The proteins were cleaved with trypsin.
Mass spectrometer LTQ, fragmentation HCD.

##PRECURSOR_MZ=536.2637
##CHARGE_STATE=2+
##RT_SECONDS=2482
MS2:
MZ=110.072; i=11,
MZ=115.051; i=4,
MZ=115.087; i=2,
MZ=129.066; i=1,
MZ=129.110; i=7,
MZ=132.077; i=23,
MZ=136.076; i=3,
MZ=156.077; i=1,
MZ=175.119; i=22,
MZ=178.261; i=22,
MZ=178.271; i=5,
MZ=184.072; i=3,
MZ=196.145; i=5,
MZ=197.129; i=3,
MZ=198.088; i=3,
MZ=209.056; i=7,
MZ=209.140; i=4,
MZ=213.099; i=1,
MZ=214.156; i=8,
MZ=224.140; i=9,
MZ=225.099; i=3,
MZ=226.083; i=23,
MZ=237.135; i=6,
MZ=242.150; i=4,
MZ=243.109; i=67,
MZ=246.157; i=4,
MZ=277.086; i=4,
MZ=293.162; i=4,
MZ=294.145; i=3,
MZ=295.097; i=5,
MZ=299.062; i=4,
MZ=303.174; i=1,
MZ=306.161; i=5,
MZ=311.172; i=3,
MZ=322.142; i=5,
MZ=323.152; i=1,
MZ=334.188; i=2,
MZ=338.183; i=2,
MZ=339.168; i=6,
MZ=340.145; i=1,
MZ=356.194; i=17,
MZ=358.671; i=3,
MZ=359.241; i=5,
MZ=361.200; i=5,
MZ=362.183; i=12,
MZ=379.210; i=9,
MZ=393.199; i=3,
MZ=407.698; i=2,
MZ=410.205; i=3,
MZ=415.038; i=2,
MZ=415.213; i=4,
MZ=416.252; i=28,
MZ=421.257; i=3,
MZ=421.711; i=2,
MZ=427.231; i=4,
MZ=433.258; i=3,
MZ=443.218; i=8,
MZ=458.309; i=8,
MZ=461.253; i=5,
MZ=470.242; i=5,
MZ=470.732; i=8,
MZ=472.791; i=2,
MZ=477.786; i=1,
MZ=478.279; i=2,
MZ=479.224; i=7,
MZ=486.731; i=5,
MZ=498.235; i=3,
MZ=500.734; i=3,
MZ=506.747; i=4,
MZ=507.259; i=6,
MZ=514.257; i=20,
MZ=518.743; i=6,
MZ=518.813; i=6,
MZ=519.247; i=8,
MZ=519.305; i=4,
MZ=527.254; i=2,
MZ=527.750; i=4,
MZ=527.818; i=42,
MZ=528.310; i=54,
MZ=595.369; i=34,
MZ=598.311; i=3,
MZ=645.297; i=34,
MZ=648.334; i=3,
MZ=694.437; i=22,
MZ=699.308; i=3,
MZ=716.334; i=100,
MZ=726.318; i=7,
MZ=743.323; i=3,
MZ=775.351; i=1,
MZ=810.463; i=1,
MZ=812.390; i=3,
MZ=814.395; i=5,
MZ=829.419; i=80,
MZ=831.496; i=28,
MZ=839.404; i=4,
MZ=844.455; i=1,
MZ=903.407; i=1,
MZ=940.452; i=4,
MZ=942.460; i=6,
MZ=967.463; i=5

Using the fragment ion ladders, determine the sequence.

Since the precursor at m/z 536.2637 has charge 2+, its neutral mass is 1070.513 Da.

Here is the y series, read from the C-terminus and starting from water plus a proton (19.018):
y1 175.119: +156.101 = R
y2 306.161: +131.042 = M
y3 443.218: +137.057 = H
y4 514.257: +71.039 = A
y5 645.297: +131.040 = M
y6 716.334: +71.037 = A
y7 829.419: +113.085 = L/I
Spacing between the final y ion and MH+: 242.10 = a gap, perhaps N + Q

b ladder (N-terminus first), start = proton (1.007):
b2 243.109: +242.102 = a gap, perhaps N + Q
b3 356.194: +113.085 = L/I
b4 427.231: +71.037 = A

The steps fix [242.102]LAMAHMR, where a mass stands for residues that they leave open. Read L as L or I.

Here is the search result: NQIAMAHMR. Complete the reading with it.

242.102: NQ, 242.102 by calculation
Total: 1070.511 Da calculated, 1070.513 Da from the precursor.

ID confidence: confident, 99%
Ions assigned:
- y1, 175.12
- y2, 306.16
- y3, 443.22
- y4, 514.26
- y5, 645.30
- y5++, 323.15
- y6, 716.33
- y6++, 358.67
- y7, 829.42
- y7++, 415.21
- b2, 243.11
- b3, 356.19
- b4, 427.23
- y6-NH3, 699.31
- y7-NH3, 812.39
- y8-NH3, 940.45
- y8-NH3++, 470.73
- b2-H2O, 225.10
- b2-NH3, 226.08
- b3-H2O, 338.18
- b3-NH3, 339.17
- b4-NH3, 410.21
- parent-H2O++, 527.25
- parent-NH3++, 527.75
- internal MAH, 340.15
- imm(H), 110.07
Likely interfering peptide: QLHVHVIAR, charge 2, m/z 536.82; its peaks: b2 242.15, y2 246.16, y3 359.24, b3 379.21, y4 458.31, b4 478.28, y5 595.37, y6 694.44, y7 831.50